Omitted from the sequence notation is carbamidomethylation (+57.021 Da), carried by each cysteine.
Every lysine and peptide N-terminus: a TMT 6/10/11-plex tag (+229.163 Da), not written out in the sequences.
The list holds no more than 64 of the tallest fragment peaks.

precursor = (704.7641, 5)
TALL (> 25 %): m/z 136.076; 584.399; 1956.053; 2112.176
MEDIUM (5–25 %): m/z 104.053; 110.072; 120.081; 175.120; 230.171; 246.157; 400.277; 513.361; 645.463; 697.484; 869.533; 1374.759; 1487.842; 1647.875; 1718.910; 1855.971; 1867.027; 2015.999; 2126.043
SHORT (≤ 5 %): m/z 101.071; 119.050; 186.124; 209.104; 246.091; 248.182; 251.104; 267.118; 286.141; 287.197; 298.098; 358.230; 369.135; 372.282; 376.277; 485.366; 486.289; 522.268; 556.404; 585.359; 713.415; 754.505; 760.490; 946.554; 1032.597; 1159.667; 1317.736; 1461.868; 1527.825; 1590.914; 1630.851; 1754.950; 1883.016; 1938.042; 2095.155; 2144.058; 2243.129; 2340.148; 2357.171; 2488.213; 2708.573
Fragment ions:
mz,ion
101.071,immonium Q
104.053,immonium M
110.072,immonium H
136.076,immonium Y
209.104,int. HA
230.171,whole tag
246.091,int. MN
286.141,int. LGD
298.098,int. CH
369.135,int. CHA
372.282,a2
376.277,y1
400.277,b2
485.366,a3
513.361,b3
556.404,a4
584.399,b4
645.463,y3
697.484,b5
754.505,b6
760.490,y4
869.533,b7
946.554,y6
1032.597,b8
1159.667,y8
1317.736,y10
1374.759,y11
1487.842,y12
1630.851,y13-NH3
1647.875,y13
1718.910,y14
1855.971,y15
2015.999,y16
2126.043,y17-H2O
2144.058,y17
2243.129,y18
2340.148,y19-NH3
2357.171,y19
2488.213,y20
Top hit: GLLALGDYMNVQCHACIGGTNVGEDIRK (prob. 99%)
Modified residues: only the fixed ones
Elemental formula: C144[13C]8H249N41[15N]2O46S3
Cleavages seen: 22 of 27
Taxon: Homo sapiens
Residues the ladder does not order: G1-L2, G19-T20, N21-V22, G23-E24, I26-R27

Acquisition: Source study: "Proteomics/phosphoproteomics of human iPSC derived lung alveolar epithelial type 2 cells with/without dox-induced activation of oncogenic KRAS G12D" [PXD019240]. The sample derives from Homo sapiens. Sample conditions: strain: iPSC line with NKX2-1 GFP and SFTPC tdTomato reporters; material: iPSC-derived alveolar epithelial type 2 cells; genotype: doxycycline-inducible KRAS G12D in AAVS1; extract: whole proteome; tmt mix: doxycycline vs vehicle. Peptides were produced with trypsin as the protease. Run on Q Exactive HF-X. Charge deconvolution was applied to those fragments whose charge was readable.